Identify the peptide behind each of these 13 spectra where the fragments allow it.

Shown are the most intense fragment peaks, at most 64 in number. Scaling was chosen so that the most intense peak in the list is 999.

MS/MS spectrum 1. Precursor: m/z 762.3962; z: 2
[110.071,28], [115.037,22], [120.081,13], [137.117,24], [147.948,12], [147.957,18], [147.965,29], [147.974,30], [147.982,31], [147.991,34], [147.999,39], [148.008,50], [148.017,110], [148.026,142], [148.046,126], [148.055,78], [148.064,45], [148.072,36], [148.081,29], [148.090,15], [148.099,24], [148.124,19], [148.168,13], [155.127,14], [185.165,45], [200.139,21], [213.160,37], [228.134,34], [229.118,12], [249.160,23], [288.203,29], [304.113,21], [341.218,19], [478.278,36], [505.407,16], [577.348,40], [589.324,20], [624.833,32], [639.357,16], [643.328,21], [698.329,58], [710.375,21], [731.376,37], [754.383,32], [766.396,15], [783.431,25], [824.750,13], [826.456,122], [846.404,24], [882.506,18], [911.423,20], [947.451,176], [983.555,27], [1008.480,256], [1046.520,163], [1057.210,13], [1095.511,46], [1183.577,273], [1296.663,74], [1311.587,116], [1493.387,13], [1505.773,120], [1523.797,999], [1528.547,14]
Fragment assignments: y7 at 731.376, y8 +D at 846.404, y9 +T at 947.451, y10 +V at 1046.520, y11 +H at 1183.577, y12 +L at 1296.663, b2 +NL at 228.134, b3 +L at 341.218, b4 +H at 478.278, b5 +V at 577.348, a2 at 200.139, prec at 1523.797, imm H at 110.071
Leading candidate: NLLHVTDTGVGMTR[Label:13C(6)15N(4)] (85%)
Explained intensity: 47%

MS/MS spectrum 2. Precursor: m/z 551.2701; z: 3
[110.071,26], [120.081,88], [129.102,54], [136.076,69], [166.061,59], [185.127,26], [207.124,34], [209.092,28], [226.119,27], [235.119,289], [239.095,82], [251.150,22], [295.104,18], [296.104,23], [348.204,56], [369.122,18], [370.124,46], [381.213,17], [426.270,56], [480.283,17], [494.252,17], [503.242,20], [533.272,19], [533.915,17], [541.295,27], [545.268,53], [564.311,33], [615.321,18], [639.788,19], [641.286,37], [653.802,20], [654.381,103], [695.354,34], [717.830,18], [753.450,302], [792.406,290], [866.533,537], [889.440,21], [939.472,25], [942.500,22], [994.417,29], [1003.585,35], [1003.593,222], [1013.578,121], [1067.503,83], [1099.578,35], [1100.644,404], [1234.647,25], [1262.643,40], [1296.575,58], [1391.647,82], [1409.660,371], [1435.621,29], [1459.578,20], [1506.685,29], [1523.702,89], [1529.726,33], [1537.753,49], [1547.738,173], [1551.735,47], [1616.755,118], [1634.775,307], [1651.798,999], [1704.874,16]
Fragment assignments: y9 at 1067.503, y11 +ND at 1296.575, y12 +L at 1409.660, y13 +K at 1537.753, b8 at 994.417, b11^2 +ALQ at 653.802, b12^2 +Q at 717.830, y1-H2O at 129.102, y11-H2O^2 at 639.788, y12-H2O at 1391.647, b2-NH3 at 226.119, prec-H2O^3 at 545.268, prec at 1651.798
Leading candidate: NKLNDLEEALQQAK and a calcium ion in place of two protons (+37.947 Da), position not fixed by the fragments (40%)

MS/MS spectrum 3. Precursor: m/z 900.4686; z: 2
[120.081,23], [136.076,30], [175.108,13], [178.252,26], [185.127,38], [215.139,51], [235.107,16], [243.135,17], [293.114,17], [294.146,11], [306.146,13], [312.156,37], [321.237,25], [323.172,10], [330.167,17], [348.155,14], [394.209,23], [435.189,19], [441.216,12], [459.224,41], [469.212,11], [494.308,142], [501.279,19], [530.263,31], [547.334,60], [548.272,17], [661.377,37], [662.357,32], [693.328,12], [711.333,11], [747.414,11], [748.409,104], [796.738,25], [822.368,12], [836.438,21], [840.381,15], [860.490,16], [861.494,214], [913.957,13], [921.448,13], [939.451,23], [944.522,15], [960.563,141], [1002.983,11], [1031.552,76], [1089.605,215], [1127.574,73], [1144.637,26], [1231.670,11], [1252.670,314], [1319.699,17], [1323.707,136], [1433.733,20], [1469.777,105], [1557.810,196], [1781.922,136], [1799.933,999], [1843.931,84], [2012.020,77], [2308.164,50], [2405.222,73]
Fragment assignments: y1 +R[Label:13C(6)15N(4)] at 185.127, y2 +K[Label:13C(6)15N(2)] at 321.237, y4 +PE at 547.334, y5 +N at 661.377, y6 +S at 748.409, y7 +L at 861.494, y8 +V at 960.563, y9 +E at 1089.605, y10 +Y at 1252.670, y11 +A at 1323.707, y11^2 at 662.357, y13 +SF at 1557.810, b2 +EI at 243.135, b3 +S at 330.167, b5 +FA at 548.272, b6 +Y at 711.333, b7 +E at 840.381, b8 +V at 939.451, b3-H2O at 312.156, b4-H2O at 459.224, b5-H2O at 530.263, b6-H2O at 693.328, b7-H2O at 822.368, a2 at 215.139, prec at 1799.933, int SF at 235.107, int YE at 293.114, int SFA at 306.146, int SFAY at 469.212, imm F at 120.081, imm Y at 136.076
Leading candidate: EISFAYEVLSNPEK[Label:13C(6)15N(2)]R[Label:13C(6)15N(4)] (99%)
Explained intensity: 71%

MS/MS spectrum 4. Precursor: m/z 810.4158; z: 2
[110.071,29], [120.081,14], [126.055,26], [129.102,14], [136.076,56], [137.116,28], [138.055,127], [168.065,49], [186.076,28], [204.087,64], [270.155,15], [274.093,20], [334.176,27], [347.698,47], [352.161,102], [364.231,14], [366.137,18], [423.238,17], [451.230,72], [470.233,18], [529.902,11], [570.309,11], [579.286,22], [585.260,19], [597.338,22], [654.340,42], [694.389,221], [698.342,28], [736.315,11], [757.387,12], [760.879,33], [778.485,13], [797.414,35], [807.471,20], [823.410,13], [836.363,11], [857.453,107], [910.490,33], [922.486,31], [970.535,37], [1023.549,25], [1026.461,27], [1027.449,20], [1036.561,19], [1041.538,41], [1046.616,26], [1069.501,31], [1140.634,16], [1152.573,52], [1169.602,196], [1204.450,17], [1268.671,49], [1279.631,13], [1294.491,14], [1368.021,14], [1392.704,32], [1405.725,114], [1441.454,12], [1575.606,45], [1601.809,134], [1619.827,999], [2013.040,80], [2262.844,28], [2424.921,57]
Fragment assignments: y2 +DK[Label:13C(6)15N(2)] at 270.155, y4 +EA at 470.233, y5 +D at 585.260, y6 +L at 698.342, y7 +V at 797.414, y8 +I at 910.490, y9 +M at 1041.538, y10 +Q at 1169.602, y11 +V at 1268.671, y12 +H at 1405.725, y13^2 +D at 760.879, b3 +VDH at 352.161, b4 +V at 451.230, b5 +Q at 579.286, b7 +MI at 823.410, b8 +V at 922.486, b11 +LDE at 1279.631, y1-H2O at 137.116, y10-NH3 at 1152.573, a4 at 423.238, prec at 1619.827, imm H at 110.071
Leading candidate: VDHVQMIVLDEADK[Label:13C(6)15N(2)] (99%)
Explained intensity: 55%

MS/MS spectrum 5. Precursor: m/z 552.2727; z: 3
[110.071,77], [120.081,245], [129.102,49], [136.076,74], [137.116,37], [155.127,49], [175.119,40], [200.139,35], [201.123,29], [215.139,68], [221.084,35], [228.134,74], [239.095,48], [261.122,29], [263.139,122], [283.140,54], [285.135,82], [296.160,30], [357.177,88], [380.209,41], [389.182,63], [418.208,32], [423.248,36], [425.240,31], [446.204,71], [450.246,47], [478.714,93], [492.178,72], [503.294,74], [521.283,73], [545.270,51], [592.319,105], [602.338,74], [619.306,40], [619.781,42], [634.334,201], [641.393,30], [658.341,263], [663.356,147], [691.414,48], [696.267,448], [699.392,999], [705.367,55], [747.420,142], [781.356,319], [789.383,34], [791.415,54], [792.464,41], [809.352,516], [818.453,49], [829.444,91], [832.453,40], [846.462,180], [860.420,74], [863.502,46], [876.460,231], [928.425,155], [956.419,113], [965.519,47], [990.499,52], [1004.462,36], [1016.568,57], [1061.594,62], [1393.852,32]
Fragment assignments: y1 +K[Label:13C(6)15N(2)] at 155.127, y5 at 602.338, y6 +P at 699.392, y7 +F at 846.462, y9 +GL at 1016.568, b4 at 492.178, b6 +FG at 696.267, b7 +L at 809.352, b8 +F at 956.419, b8^2 at 478.714, b11^2 +PAN at 619.781, y1-H2O at 137.116, a7 at 781.356, a8 at 928.425, int YV at 263.139, int PAN at 283.140, int HF at 285.135, int PANY at 446.204, int PANYV at 545.270, imm H at 110.071, imm F at 120.081, imm Y at 136.076
Leading candidate: C[Carbamidomethyl]HGHFGLFPANYVK[Label:13C(6)15N(2)] (99%)
Explained intensity: 58%

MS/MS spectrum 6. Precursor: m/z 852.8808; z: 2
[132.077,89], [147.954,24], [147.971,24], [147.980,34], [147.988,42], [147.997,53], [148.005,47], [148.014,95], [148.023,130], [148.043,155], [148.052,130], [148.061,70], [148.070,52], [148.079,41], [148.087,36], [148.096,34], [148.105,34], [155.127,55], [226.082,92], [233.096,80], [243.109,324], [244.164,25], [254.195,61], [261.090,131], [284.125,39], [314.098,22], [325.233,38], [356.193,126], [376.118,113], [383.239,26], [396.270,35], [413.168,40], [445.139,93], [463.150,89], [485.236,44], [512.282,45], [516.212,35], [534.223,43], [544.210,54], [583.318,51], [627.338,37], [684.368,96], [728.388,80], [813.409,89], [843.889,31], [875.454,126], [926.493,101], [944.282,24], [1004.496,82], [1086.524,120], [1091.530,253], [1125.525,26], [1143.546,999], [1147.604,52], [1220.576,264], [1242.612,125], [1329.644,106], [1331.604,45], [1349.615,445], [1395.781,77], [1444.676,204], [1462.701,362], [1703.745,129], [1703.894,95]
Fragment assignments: y1 +K[Label:13C(6)15N(2)] at 155.127, y2 +V at 254.195, y3 +E at 383.239, y4 +E at 512.282, y5 +A at 583.318, y6 +T at 684.368, y7 +E at 813.409, y8 +L at 926.493, y9 +C[Carbamidomethyl] at 1086.524, y10 +G at 1143.546, y11 +V at 1242.612, y12 +S at 1329.644, y13 +D at 1444.676, b2 +ME at 261.090, b3 +D at 376.118, b4 +S at 463.150, y10-H2O at 1125.525, b4-H2O at 445.139, b5-H2O at 544.210, a2 at 233.096
Leading candidate: MEDSVGC[Carbamidomethyl]LETAEEVK[Label:13C(6)15N(2)] (99%)
Explained intensity: 40%

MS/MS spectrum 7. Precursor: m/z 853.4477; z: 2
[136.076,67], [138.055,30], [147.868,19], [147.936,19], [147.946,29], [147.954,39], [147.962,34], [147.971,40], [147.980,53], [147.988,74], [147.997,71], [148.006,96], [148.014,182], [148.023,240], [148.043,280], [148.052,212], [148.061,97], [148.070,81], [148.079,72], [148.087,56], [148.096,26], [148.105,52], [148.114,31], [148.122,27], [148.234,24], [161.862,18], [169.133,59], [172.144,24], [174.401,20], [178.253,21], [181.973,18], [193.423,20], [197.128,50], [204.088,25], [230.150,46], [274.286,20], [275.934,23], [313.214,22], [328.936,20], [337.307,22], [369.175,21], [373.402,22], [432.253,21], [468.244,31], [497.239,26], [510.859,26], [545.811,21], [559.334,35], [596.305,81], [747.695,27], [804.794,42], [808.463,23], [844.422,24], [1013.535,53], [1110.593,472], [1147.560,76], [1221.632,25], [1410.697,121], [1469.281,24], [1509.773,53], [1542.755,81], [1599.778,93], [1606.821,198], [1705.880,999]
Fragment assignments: y4 at 559.334, y8 at 1013.535, y9 +P at 1110.593, y12 +GDQ at 1410.697, y13 +V at 1509.773, y14 +P at 1606.821, b2 +VP at 197.128, b5 +VGD at 468.244, b6 +Q at 596.305, b11 at 1147.560, y10-NH3 at 1221.632, a2 at 169.133, prec at 1705.880, int PVGD at 369.175, int PVGDQ at 497.239, imm Y at 136.076
Leading candidate: VPVGDQPPDIEYQIK[Label:13C(6)15N(2)] (99%)
Explained intensity: 48%

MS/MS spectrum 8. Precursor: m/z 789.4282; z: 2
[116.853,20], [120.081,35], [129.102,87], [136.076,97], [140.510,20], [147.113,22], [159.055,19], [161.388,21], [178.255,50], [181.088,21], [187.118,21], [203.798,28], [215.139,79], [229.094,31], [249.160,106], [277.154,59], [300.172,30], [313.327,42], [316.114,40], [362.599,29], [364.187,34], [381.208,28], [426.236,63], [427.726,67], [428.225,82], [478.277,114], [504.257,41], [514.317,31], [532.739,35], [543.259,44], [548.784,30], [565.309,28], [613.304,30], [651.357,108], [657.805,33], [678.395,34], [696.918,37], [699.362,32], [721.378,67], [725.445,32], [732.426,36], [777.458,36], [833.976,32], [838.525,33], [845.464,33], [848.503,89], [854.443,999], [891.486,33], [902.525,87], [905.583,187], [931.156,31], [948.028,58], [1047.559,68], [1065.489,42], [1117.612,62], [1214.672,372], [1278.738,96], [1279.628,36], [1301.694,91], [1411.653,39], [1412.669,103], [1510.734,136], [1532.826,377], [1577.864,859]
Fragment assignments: y4 at 514.317, y6 +AF at 732.426, y8 +IG at 902.525, y10 +SQ at 1117.612, y11 +P at 1214.672, y12 +S at 1301.694, y12^2 at 651.357, b2 +LY at 277.154, b3 +S at 364.187, y7-CH4SO at 725.445, y8-CH4SO at 838.525, a2 at 249.160, imm F at 120.081, imm Y at 136.076
Leading candidate: LYSPSQIGAFVLM[Oxidation]K[Label:13C(6)15N(2)] (60%)

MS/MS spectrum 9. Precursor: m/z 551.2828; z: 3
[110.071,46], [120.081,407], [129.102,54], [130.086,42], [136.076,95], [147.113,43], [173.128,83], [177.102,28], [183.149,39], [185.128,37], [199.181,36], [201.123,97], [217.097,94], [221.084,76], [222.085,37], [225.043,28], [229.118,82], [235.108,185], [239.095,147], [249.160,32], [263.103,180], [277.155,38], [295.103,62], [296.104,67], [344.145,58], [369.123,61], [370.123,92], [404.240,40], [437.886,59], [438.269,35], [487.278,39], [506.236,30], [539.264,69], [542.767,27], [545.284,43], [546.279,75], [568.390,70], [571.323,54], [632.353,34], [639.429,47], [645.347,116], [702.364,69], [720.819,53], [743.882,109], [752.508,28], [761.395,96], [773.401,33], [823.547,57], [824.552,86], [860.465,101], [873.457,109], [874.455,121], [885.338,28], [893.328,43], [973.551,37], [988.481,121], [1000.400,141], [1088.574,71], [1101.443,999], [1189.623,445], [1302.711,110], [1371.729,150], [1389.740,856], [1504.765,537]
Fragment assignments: y1 +K at 147.113, y3 +YK at 438.269, y4 +H[Carbamidomethyl] at 632.353, y5 +E at 761.395, y6 +V at 860.465, y7 +L at 973.551, y7^2 at 487.278, y8 +D at 1088.574, y9 +T at 1189.623, y10 +L at 1302.711, y11 +S at 1389.740, y12 +D at 1504.765, b2 +FD at 263.103, y1-H2O at 129.102, y1-NH3 at 130.086, y11-H2O at 1371.729, y12-H2O^2 at 743.882, a2 at 235.108, prec-H2O^3 at 545.284, int SL-CO at 173.128, int SL at 201.123, int DL at 229.118, imm H at 110.071, imm F at 120.081, imm Y at 136.076
Leading candidate: FDSLTDLVEH[Carbamidomethyl]YKK (75%)

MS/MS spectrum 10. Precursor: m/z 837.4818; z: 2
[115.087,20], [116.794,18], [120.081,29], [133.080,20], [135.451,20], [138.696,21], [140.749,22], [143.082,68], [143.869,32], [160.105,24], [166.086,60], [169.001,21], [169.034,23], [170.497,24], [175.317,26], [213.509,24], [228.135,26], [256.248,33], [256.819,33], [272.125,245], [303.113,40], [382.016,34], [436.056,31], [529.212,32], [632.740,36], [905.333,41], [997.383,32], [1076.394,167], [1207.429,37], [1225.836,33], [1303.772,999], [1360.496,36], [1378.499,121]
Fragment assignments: nothing assigned
Leading candidate: none found

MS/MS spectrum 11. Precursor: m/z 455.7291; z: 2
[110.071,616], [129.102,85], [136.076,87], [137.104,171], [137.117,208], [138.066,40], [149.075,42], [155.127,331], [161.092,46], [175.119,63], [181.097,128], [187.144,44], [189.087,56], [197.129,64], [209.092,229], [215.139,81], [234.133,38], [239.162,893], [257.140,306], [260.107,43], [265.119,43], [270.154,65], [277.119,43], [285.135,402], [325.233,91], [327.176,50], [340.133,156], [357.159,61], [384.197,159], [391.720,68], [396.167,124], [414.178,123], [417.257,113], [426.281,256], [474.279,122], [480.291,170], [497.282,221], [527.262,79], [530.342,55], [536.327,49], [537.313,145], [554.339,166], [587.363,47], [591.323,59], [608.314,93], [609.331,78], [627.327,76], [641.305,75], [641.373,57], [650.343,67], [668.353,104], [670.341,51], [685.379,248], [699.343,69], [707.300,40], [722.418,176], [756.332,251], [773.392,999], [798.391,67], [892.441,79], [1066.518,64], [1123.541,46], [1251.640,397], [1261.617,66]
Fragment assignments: y1 +K[Label:13C(6)15N(2)] at 155.127, y2 +D at 270.154, y3 +G at 327.176, y4 +G at 384.197, y5 +L at 497.282, y7 +FE at 773.392, b2 +HF at 285.135, b3 +E at 414.178, b4 +L at 527.262, b6 +GG at 641.305, b7 +D at 756.332, y1-H2O at 137.117, y6-H2O at 608.314, b3-H2O at 396.167, a2 at 257.140, int FE at 277.119, imm H at 110.071
Leading candidate: HFELGGDK[Label:13C(6)15N(2)] (99%)
Explained intensity: 43%

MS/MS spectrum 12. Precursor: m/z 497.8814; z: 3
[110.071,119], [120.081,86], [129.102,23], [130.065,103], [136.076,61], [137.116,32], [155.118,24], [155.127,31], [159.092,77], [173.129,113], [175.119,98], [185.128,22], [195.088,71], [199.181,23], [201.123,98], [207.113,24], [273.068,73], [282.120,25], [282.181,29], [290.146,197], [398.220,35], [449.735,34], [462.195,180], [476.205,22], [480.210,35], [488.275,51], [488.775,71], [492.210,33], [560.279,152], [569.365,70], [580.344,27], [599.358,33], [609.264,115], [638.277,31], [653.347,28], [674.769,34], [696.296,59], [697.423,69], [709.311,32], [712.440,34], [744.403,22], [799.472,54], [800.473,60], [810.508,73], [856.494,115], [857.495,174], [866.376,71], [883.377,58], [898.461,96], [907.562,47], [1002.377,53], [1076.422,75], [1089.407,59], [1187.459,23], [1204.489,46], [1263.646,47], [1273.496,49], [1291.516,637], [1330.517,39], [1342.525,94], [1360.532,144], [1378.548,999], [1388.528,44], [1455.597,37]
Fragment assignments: y1 +R at 175.119, y2 +D at 290.146, y4 +GD at 462.195, y5 +F at 609.264, y6 +S at 696.296, y10 at 1076.422, y11 +Q at 1204.489, y12 +S at 1291.516, y13 +S at 1378.548, b2 +LS at 201.123, b6 at 638.277, b7 +A at 709.311, b9 +SS at 883.377, y11-NH3 at 1187.459, y12-H2O at 1273.496, y13-H2O at 1360.532, a2 at 173.129, prec-NH3^3 at 492.210, imm F at 120.081
Leading candidate: LSSQEAASSFGDDR and a sodium ion in place of a proton (+21.982 Da), position not fixed by the fragments (90%)

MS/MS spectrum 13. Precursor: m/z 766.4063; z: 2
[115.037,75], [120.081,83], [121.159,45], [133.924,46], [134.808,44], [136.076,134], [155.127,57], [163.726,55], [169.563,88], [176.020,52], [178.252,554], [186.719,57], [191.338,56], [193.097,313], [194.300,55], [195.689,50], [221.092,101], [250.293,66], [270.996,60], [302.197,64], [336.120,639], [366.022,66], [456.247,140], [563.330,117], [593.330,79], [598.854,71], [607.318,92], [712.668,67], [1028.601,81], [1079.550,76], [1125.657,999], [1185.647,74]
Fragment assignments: y1 +K[Label:13C(6)15N(2)] at 155.127, y2 +F at 302.197, y8 at 1028.601, y9 +P at 1125.657, y9^2 at 563.330, y10^2 +A at 598.854, b2 +GY at 221.092, b3 +D at 336.120, a2 at 193.097, imm F at 120.081, imm Y at 136.076
Leading candidate: GYDAPLC[Carbamidomethyl]NLLLFK[Label:13C(6)15N(2)] (99%)
Explained intensity: 58%

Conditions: Taxon: Homo sapiens. Proteins were proteolysed with trypsin. MS/MS acquired on Orbitrap Fusion Lumos. Fragment peaks have been charge-reduced to 1+ wherever their charge could be determined.